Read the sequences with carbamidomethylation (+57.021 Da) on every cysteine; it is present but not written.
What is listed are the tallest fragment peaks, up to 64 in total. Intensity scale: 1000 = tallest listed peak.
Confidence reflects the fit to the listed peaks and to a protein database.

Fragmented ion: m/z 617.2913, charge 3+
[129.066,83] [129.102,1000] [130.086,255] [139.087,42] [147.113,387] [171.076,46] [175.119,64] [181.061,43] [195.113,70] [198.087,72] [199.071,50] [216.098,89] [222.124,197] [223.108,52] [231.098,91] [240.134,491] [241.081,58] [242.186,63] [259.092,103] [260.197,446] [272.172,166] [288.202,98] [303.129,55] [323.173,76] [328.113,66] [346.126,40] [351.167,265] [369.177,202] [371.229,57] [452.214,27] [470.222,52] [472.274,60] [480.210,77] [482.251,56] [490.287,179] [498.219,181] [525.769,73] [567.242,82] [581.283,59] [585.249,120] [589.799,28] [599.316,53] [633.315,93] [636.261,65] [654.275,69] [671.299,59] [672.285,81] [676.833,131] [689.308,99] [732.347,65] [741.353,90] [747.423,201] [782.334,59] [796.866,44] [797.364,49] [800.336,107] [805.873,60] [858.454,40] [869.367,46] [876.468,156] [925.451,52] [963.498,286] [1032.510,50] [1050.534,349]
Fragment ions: 129.102 (y1-H2O); 130.086 (y1-NH3); 147.113 (y1); 198.087 (SQ-H2O internal); 216.098 (SQ internal); 222.124 (b2-H2O); 223.108 (b2-NH3); 231.098 (TE internal); 240.134 (b2); 241.081 (EE-H2O internal); 242.186 (y2-H2O); 259.092 (EE internal); 260.197 (y2); 303.129 (SSQ internal); 328.113 (EES-H2O internal); 346.126 (EES internal); 351.167 (b3-H2O); 369.177 (b3); 371.229 (y3-H2O); 470.222 (a4); 472.274 (y4-H2O); 480.210 (b4-H2O); 482.251 (y8++); 490.287 (y4); 498.219 (b4); 525.769 (y9++); 567.242 (b5-H2O); 581.283 (y10-NH3++); 585.249 (b5); 589.799 (y10++); 633.315 (y11++); 654.275 (b6-H2O); 672.285 (b6); 676.833 (y12++); 732.347 (y13-H2O++); 741.353 (y13++); 747.423 (y6); 782.334 (b7-H2O); 796.866 (y14-H2O++); 797.364 (y14-NH3++); 800.336 (b7); 805.873 (y14++); 858.454 (y7-H2O); 869.367 (b8-H2O); 876.468 (y7); 963.498 (y8); 1050.534 (y9)
ID: (pyro)-QKEESSQSSEEKTELK
Certainty: very high
Modifications: cyclisation to pyroglutamate on the N-terminus; Precursor error: -3.7 ppm; Share of listed intensity explained: 86%; From protein: Ankyrin-2 (Ank2, Q8C8R3); Protein positions: 1681-1696; Organism: Mus musculus

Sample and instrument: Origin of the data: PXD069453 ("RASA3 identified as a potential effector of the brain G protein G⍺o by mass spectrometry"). The sample was sourced from Mus musculus. Sample details: material: whole brain lysate immunoprecipitate; treatment: control IgG IP; extract: gel plug in-gel tryptic digest. Digest: trypsin. The mass spectrometer was Q Exactive Plus.